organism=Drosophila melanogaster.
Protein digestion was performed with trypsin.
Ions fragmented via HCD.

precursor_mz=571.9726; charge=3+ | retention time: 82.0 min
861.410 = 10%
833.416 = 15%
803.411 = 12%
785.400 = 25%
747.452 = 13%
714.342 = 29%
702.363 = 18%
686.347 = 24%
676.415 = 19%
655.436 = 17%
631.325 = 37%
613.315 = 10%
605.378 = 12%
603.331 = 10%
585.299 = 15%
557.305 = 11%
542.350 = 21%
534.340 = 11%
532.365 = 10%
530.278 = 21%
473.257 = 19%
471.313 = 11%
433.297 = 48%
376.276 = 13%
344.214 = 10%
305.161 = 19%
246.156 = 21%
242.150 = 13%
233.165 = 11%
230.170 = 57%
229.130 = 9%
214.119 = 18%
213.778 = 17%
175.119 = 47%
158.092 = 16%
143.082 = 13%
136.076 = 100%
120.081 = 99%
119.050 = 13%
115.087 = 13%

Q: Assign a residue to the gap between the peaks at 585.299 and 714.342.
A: That is a gap of 129.043, so it matches glutamate (E) (residue mass 129.043).

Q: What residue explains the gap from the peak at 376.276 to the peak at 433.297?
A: The gap comes to 57.021. The residue that fits is glycine (G), residue mass 57.021.

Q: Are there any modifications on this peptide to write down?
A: Yes, namely a TMT 6/10/11-plex tag on K13.

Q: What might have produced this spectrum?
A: ARDLEEFFSSVGK(tmt), very high

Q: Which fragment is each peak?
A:
  120.081 Imm-F
  230.170 tag ion
  433.297 y2
  714.342 b6
  686.347 a6
  585.299 b5
  833.416 a7
  376.276 y1
  557.305 a5
  861.410 b7
  532.365 y3

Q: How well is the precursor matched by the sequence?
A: theoretical_mz=571.9718; error=+1.4 ppm.

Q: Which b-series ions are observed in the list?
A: b5, b6 and b7.

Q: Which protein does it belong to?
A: Caper, isoform A (Caper, Q9VM49), residues 250 to 262.

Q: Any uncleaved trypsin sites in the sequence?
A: The count is 1, after R2.